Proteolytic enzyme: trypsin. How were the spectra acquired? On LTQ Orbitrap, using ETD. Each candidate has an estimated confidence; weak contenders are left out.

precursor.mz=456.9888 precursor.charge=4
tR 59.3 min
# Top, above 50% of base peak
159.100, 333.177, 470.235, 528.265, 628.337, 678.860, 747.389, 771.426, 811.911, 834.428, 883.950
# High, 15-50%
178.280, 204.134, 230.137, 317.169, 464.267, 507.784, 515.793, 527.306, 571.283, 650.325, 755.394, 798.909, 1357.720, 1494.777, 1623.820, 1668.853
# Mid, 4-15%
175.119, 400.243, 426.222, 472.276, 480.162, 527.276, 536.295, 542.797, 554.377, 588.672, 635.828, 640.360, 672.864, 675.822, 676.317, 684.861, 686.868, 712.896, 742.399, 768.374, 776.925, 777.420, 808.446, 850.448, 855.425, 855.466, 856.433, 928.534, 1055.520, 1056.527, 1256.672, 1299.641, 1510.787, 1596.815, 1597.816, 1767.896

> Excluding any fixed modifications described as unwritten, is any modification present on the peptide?
No, none.

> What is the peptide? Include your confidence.
VSEHTSPGSRFPLPSAR
Confidence in the match: near certain

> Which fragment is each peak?
159.100 → z1
175.119 → y1
204.134 → c2
230.137 → z2
317.169 → z3
333.177 → c3
464.267 → z8++
470.235 → c4
507.784 → z9++
527.306 → z5
528.265 → c10++
536.295 → z10++
571.283 → c5
628.337 → z12++
650.325 → c12++
678.860 → z13++
747.389 → z14++
755.394 → c14++
771.426 → z7
798.909 → c15++
811.911 → z15++
834.428 → c16++
855.425 → z16++
928.534 → z8+H
1055.520 → c10
1256.672 → z12+H
1299.641 → c12
1357.720 → z13+H
1494.777 → z14+H
1596.815 → c15
1597.816 → c15 13C
1623.820 → z15+H

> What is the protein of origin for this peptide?
Protocadherin gamma A11 (Pcdhga11, Q91XY8), residues 142 to 158.

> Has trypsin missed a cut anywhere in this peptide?
1, located after R10.

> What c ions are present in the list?
c2, c3, c4, c5, c10, c12, c14, c15 and c16.

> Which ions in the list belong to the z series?
z1, z2, z3, z5, z7, z8, z9, z10, z12, z13, z14, z15 and z16.